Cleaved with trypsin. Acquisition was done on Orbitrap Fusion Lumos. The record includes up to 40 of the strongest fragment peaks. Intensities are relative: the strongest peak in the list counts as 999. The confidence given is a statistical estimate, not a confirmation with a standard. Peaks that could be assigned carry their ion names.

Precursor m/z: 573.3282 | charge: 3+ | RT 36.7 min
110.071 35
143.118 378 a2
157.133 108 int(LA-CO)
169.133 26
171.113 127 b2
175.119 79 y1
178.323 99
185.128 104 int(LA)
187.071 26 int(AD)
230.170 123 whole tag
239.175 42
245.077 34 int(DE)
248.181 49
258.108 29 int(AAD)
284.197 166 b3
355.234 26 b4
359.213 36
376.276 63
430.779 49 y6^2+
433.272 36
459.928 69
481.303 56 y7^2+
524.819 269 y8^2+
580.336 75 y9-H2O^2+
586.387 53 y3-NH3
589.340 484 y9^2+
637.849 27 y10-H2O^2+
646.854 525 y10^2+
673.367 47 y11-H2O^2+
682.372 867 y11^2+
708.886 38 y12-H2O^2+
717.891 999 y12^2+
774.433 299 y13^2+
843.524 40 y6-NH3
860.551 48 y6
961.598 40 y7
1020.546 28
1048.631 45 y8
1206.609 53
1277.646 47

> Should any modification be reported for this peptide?
Yes: a TMT 6/10/11-plex tag on K14.

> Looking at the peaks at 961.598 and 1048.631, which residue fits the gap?
Gap of 87.033 observed, consistent with residue mass 87.032 for serine (S).

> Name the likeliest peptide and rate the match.
GILAADESTGSIAK[TMT6plex]R
Probability correct: 99%
Other contenders: -

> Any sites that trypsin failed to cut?
1, C-terminal to K14.